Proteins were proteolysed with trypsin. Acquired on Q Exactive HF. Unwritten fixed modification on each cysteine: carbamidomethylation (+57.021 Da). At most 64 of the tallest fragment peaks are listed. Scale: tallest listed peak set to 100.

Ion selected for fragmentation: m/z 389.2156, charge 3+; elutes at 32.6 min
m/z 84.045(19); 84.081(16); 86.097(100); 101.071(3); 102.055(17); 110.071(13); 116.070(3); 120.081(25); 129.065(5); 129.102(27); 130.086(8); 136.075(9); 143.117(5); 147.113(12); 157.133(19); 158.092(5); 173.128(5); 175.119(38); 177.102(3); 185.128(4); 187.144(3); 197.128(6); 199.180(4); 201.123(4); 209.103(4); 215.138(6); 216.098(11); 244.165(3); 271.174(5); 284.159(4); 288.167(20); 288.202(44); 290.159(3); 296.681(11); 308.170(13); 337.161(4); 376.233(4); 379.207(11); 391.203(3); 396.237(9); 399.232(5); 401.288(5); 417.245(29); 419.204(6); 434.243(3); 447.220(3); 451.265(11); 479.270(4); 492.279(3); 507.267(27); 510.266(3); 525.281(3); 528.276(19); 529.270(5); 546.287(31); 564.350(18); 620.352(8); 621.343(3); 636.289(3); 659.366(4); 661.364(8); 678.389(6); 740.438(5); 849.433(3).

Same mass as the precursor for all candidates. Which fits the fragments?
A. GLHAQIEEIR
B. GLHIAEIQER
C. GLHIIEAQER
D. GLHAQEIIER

The answer is A. Matched fragment ions of the b and y series: 9 for A, 3 for B, 2 for C and 6 for D.

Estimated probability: 99%
Assignments: L/I immonium (86.097) | y(2) (288.202) | y(1) (175.119) | y(4) (546.287) | y(3) (417.245) | b(5) (507.267) | E-H2O immonium (84.045) | y(4)-H2O (528.276) | E immonium (102.055) | b(3) (308.170) | H immonium (110.071) | b(4) (379.207) | b(6) (620.352) | a(2) (143.117) | y(2)-NH3 (271.174) | y(3)-H2O (399.232) | y(1)-NH3 (158.092) | HAQ internal (337.161) | y(5) (659.366) | a(5) (479.270) | HA internal (209.103) | Q immonium (101.071) | b(3)-H2O (290.159)